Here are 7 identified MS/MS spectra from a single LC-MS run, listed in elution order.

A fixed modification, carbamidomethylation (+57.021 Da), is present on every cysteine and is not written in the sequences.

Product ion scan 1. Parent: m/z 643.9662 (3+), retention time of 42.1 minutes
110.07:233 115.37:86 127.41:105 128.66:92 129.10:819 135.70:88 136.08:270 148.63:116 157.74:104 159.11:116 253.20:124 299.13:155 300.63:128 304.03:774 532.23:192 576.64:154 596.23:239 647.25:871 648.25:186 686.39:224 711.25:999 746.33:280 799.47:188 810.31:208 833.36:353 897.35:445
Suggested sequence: IKGTNTALSM(ox)SVDCNM(ox)R
Confidence: 90%
Identified fragments:
532.23	y4-CH4SO
596.23	y4
647.25	y5-CH4SO
686.39	b7
711.25	y5
799.47	b8
810.31	y6
833.36	y7-CH4SO
897.35	y7

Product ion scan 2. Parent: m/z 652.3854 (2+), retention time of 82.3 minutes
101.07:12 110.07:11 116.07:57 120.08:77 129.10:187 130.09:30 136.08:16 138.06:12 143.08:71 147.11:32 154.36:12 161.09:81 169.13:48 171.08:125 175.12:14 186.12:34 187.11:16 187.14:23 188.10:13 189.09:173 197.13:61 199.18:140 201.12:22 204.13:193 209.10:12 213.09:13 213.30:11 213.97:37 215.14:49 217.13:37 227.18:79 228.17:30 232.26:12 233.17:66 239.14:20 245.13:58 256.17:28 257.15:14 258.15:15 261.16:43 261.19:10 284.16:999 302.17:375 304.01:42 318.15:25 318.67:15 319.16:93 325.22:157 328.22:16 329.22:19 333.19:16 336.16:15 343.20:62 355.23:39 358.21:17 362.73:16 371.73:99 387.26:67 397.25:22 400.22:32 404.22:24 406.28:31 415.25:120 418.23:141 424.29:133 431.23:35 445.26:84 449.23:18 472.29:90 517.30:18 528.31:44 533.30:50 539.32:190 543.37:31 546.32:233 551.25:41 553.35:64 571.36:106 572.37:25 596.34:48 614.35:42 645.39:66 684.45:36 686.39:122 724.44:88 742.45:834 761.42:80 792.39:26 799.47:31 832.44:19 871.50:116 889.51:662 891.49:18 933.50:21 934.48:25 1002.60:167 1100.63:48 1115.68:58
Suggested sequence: STLIFPVKVDGK
Confidence: 99%
Identified fragments:
120.08	imm(F)
129.10	y1-H2O
130.09	y1-NH3
147.11	y1
161.09	a2
169.13	internal-PV-CO
171.08	b2-H2O
186.12	y2-H2O
187.11	y2-NH3
187.14	internal-TL-CO
189.09	b2
197.13	internal-PV
199.18	internal-LI-CO
204.13	y2
215.14	internal-TL
217.13	internal-FP-CO
227.18	internal-LI
228.17	internal-VK
233.17	internal-IF-CO
245.13	internal-FP
261.16	internal-IF
284.16	b3-H2O
302.17	b3
319.16	y3
325.22	internal-PVK
328.22	internal-TLI
343.20	internal-KVD
358.21	internal-IFP
371.73	y7^2
387.26	a4
397.25	b4-H2O
400.22	y4-H2O
415.25	b4
418.23	y4
424.29	internal-PVKV
445.26	y8^2
472.29	internal-FPVK
528.31	y5-H2O
539.32	internal-PVKVD
546.32	y5
596.34	internal-PVKVDG
645.39	y6
724.44	y7-H2O
742.45	y7
871.50	y8-H2O
889.51	y8
1002.60	y9
1100.63	b10
1115.68	y10

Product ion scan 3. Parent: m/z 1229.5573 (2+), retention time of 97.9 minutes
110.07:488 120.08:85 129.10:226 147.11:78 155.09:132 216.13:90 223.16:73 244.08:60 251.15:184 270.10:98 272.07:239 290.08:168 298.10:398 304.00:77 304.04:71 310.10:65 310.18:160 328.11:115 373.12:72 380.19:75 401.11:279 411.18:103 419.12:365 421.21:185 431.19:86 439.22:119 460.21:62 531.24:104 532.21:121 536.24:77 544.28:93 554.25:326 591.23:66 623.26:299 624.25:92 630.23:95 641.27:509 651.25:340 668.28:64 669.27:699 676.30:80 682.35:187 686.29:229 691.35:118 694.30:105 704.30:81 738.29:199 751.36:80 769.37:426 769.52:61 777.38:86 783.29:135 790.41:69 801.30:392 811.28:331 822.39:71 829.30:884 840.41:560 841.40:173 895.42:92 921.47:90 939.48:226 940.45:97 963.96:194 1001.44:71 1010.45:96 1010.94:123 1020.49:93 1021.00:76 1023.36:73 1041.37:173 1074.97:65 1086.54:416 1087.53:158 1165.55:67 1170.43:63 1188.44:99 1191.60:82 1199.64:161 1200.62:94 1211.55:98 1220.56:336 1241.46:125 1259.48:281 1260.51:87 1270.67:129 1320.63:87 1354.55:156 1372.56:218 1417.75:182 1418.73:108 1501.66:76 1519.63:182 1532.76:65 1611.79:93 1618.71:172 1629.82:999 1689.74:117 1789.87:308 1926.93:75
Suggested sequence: ECELHCPDFAIFVASKDEYK
Confidence: 99%
Identified fragments:
110.07	imm(H)
120.08	imm(F)
129.10	y1-H2O
147.11	y1
216.13	internal-SK
223.16	internal-LH-CO
251.15	internal-LH
270.10	internal-HC-CO
272.07	b2-H2O
290.08	b2
298.10	internal-HC
310.18	y2
373.12	internal-CPD
380.19	internal-ELH
401.11	b3-H2O
411.18	internal-LHC
419.12	b3
421.21	y3-H2O
431.19	internal-PDFA
439.22	y3
460.21	internal-SKDE
532.21	b4
536.24	y4-H2O
544.28	internal-PDFAI
554.25	y4
641.27	a5
651.25	b5-H2O
669.27	b5
682.35	y5
691.35	internal-PDFAIF
751.36	y6-H2O
769.37	y6
801.30	a6
811.28	b6-H2O
822.39	y7-H2O
829.30	b6
840.41	y7
895.42	y15^2
921.47	y8-H2O
939.48	y8
963.96	y16^2
1001.44	b17-H2O^2
1010.45	b17^2
1020.49	y17^2
1023.36	b8-H2O
1041.37	b8
1074.97	b18^2
1086.54	y9
1170.43	b9-H2O
1188.44	b9
1199.64	y10
1220.56	precursor-H2O^2
1241.46	b10-H2O
1259.48	b10
1270.67	y11
1354.55	b11-H2O
1372.56	b11
1417.75	y12
1519.63	b12
1532.76	y13
1611.79	y14-H2O
1618.71	b13
1629.82	y14
1689.74	b14
1789.87	y15
1926.93	y16

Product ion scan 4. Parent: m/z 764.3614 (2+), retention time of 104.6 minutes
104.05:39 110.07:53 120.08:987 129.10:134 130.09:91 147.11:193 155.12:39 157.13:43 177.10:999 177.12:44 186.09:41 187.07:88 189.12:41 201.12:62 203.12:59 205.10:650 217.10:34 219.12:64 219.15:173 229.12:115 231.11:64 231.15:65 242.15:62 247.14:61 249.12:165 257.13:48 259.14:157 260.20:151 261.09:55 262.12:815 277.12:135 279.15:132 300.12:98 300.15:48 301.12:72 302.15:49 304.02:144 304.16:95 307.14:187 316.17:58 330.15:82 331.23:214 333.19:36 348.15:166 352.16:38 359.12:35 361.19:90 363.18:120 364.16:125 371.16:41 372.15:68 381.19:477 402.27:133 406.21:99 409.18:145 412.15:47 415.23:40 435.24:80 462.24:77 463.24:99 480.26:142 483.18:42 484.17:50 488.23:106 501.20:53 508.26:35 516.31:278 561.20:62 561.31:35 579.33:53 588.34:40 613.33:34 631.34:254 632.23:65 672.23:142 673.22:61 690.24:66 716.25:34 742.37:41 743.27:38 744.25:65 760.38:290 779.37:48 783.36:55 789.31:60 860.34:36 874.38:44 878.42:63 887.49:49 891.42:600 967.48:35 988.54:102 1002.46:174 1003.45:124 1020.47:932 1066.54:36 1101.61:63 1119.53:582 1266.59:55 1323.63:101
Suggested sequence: GFGFVEMEDNAALK
Confidence: 99%
Identified fragments:
104.05	imm(M)
120.08	imm(F)
129.10	y1-H2O
130.09	y1-NH3
147.11	y1
177.10	a2
186.09	internal-NA
201.12	internal-VE-CO
205.10	b2
219.15	internal-FV-CO
229.12	internal-VE
247.14	internal-FV
257.13	internal-NAA
260.20	y2
261.09	internal-EM
262.12	b3
301.12	internal-DNA
304.16	internal-GFV
331.23	y3
352.16	internal-FGF
359.12	internal-EDN
372.15	internal-DNAA
381.19	a4
402.27	y4
409.18	b4
480.26	a5
508.26	b5
516.31	y5
613.33	y6-H2O
631.34	y6
742.37	y7-H2O
760.38	y7
891.42	y8
1002.46	y9-H2O
1003.45	y9-NH3
1020.47	y9
1119.53	y10
1266.59	y11
1323.63	y12

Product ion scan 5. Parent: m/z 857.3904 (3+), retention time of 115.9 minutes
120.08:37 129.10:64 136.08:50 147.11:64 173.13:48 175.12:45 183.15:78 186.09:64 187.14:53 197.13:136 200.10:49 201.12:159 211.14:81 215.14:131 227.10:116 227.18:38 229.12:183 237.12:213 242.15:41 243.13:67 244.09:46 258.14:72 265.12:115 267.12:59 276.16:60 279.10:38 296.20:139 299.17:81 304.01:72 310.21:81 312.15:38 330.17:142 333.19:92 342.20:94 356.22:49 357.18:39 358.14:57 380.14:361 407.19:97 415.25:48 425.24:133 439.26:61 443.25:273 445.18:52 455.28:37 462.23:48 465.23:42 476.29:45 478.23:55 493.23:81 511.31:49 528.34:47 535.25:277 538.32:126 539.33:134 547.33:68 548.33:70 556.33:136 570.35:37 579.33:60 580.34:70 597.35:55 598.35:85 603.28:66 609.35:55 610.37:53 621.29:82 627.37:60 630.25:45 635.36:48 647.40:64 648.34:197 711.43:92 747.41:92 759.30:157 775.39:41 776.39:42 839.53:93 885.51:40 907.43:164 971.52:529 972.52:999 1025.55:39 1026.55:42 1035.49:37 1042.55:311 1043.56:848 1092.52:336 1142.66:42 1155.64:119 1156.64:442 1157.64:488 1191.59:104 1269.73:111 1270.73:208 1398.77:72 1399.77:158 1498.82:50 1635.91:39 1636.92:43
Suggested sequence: TYDLQPEMSANEVGQCVLGAMEK
Confidence: 99%
Identified fragments:
129.10	y1-H2O
136.08	imm(Y)
147.11	y1
237.12	a2
242.15	internal-LGA
258.14	y2-H2O
265.12	b2
276.16	y2
357.18	internal-DLQ
358.14	internal-PEM
380.14	b3
407.19	y3
465.23	a4
478.23	y4
493.23	b4
535.25	y5
603.28	b5-H2O
621.29	b5
648.34	y6
747.41	y7
907.43	y8
1035.49	y9
1092.52	y10
1191.59	y11
Apparently also in the isolation window: ITVELIAPVALEEGTR [z=2] - y1 175.12, b2 215.14, y3 333.19, b4 443.25, y4 462.23, b5 556.33, y7 775.39, y9 971.52, y10 1042.55, y11 1155.64

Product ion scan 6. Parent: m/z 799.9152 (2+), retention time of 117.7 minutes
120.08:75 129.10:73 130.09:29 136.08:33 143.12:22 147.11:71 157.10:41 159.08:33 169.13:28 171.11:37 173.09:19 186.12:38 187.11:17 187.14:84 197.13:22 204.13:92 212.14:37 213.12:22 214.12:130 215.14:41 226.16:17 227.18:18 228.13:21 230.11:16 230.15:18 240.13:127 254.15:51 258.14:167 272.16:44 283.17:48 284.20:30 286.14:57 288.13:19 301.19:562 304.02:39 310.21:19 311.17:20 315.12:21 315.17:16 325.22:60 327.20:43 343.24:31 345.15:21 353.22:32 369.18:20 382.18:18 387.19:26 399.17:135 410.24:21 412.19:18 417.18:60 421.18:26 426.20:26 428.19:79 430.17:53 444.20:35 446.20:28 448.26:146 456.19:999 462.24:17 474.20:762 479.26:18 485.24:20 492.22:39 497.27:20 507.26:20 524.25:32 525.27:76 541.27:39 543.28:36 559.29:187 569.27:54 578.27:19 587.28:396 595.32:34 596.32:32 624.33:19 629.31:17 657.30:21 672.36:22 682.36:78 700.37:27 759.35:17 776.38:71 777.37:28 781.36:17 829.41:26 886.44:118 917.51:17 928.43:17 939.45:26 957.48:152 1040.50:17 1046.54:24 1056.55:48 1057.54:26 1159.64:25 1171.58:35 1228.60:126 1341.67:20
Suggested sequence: VGTLGDVAGFSFFPGK
Confidence: 99%
Identified fragments:
120.08	imm(F)
129.10	a2
130.09	y1-NH3
147.11	y1
157.10	b2
186.12	y2-H2O
187.11	y2-NH3
204.13	y2
228.13	internal-VAG
230.15	a3
240.13	b3-H2O
254.15	internal-GTL-H2O
258.14	b3
272.16	internal-GTL
283.17	y3-H2O
286.14	internal-LGD
301.19	y3
353.22	b4-H2O
382.18	internal-FSF
387.19	internal-TLGD
410.24	b5-H2O
448.26	y4
525.27	b6-H2O
543.28	b6
595.32	y5
682.36	y6
886.44	y8
957.48	y9
1056.55	y10
1171.58	y11
1228.60	y12
1341.67	y13

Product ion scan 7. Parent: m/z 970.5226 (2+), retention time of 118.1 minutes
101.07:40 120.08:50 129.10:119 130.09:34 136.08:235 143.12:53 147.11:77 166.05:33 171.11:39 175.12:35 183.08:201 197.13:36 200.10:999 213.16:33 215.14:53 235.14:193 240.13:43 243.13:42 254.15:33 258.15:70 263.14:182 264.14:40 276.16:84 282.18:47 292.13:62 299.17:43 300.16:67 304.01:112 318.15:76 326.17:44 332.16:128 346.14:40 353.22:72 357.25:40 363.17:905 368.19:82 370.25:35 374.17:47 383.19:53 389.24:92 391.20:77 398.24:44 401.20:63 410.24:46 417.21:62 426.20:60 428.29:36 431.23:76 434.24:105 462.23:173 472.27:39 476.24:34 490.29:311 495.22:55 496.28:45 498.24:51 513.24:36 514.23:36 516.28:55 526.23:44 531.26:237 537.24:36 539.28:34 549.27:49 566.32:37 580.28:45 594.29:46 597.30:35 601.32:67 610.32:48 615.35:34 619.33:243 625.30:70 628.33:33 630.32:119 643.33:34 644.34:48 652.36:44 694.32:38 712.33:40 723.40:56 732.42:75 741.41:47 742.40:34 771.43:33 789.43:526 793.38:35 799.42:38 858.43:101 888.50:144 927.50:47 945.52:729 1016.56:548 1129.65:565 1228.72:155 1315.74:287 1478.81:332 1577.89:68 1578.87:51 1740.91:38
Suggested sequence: AQYVYSVLAGVGIETLEK
Confidence: 99%
Identified fragments:
101.07	imm(Q)
129.10	y1-H2O
130.09	y1-NH3
136.08	imm(Y)
143.12	internal-GI-CO
147.11	y1
171.11	internal-GI
183.08	b2-NH3
197.13	internal-TL-H2O
200.10	b2
213.16	internal-VL
215.14	internal-TL
235.14	internal-YV-CO
243.13	internal-IE
258.15	y2-H2O
263.14	internal-YV
264.14	internal-QY-CO
276.16	y2
292.13	internal-QY
300.16	internal-GIE
346.14	b3-NH3
363.17	b3
389.24	y3
391.20	internal-QYV
401.20	internal-GIET
426.20	internal-YVY
462.23	b4
472.27	y4-H2O
490.29	y4
513.24	internal-YVYS
597.30	a5
601.32	y5-H2O
619.33	y5
625.30	b5
694.32	b6-H2O
712.33	b6
771.43	y7-H2O
789.43	y7
793.38	b7-H2O
888.50	y8
945.52	y9
1016.56	y10
1129.65	y11
1228.72	y12
1315.74	y13
1478.81	y14
1577.89	y15

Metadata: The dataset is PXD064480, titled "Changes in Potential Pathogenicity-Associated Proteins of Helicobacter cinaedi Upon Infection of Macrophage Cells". Species sampled: Helicobacter cinaedi CCUG 18818 = ATCC BAA-847. Sample conditions: strain: ATCC BAA-847. Digested with trypsin. Note that the instrument was Q Exactive HF.